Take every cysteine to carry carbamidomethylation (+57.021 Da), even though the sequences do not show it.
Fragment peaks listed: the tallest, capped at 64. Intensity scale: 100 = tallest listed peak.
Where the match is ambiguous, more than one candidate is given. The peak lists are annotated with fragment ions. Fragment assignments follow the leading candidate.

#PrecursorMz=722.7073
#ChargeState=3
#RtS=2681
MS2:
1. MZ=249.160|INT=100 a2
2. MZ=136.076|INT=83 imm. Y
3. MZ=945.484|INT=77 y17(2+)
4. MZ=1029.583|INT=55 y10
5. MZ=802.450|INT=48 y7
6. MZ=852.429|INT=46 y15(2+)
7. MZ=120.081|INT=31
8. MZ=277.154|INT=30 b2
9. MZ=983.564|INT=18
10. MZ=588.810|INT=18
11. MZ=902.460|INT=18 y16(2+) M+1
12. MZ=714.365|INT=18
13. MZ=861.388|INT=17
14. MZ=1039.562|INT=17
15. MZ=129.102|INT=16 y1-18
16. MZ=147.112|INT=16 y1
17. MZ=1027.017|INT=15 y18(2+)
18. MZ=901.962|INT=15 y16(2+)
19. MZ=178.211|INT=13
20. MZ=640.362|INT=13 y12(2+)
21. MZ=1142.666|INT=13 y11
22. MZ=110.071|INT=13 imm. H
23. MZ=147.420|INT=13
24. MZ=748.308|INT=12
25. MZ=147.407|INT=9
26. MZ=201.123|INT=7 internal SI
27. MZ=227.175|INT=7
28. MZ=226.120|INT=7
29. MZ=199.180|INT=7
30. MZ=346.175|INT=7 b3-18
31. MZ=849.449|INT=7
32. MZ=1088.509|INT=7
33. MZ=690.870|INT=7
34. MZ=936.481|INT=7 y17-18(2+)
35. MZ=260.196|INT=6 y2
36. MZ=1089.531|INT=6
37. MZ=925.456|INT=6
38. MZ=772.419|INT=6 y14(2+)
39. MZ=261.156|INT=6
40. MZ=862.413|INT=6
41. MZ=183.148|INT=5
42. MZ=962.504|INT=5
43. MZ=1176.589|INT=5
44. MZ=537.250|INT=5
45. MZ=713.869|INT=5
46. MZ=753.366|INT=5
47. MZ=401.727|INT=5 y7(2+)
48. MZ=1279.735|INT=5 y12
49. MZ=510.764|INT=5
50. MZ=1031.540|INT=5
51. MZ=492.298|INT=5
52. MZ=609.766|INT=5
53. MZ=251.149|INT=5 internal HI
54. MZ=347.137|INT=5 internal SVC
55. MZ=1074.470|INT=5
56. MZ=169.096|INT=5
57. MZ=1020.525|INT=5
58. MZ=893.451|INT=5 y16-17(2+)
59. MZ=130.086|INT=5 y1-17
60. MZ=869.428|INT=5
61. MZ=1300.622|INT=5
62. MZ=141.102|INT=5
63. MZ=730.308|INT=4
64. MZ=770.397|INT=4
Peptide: LYSVCYTHIGGLPLNMSIK (99%)
Modified residues: only the fixed ones
Calculated monoisotopic mass: 2165.1013 Da
Error: -0.6 ppm
Intensity explained: 66%
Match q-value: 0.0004
Order not fixed by the main ion series: Y6-T7, G10-L12, P13-S17

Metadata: The sample: run type: standard; material: synthetic tryptic peptide pool. Instrument: Orbitrap Fusion ETD; fragmentation: HCD. Material: synthetic peptides.